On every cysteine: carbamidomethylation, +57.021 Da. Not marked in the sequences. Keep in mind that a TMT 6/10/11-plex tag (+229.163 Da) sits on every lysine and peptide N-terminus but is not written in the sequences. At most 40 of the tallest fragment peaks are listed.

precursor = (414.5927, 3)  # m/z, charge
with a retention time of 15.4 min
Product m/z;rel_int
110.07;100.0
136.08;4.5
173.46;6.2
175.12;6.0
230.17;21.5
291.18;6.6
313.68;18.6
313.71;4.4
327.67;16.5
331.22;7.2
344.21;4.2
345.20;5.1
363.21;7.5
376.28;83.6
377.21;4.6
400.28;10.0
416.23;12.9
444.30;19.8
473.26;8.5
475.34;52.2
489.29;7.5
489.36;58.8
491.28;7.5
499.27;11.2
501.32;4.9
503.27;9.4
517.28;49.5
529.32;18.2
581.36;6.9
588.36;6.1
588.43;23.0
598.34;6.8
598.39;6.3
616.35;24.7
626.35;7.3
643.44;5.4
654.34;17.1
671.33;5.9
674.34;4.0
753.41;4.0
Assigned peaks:
376.28,y(1)
489.36,y(2)
313.71,y(3)^2
400.28,b(2)
529.32,b(3)
616.35,b(4)
753.41,b(5)
377.21,b(5)^2
598.34,b(4)-H2O
501.32,a(3)
588.36,a(4)
110.07,immonium H
230.17,intact tag
Ranked matches:
1) GLESHIK, probability 95%
Modifications: only the fixed ones
Elemental formula: C50[13C]8H98N12[15N]2O15
Calculated mass: 1240.7545 Da
Matched intensity: 51%
Cleavages seen: 5 of 6
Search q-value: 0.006
Source protein: Protein Njmu-R1 (C17orf75, Q9HAS0)
Species: Homo sapiens
Measured neutral mass: 1240.756 Da
Residues whose order the peaks leave open: G1-L2

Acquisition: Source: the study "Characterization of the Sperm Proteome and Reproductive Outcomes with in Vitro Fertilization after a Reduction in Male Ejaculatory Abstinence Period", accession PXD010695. Taxon: Homo sapiens. Sample conditions: material: sperm from semen; clinical group: normal. Proteins were subjected to digestion with trypsin. The mass spectrometer used was Orbitrap Fusion, with HCD as the fragmentation method.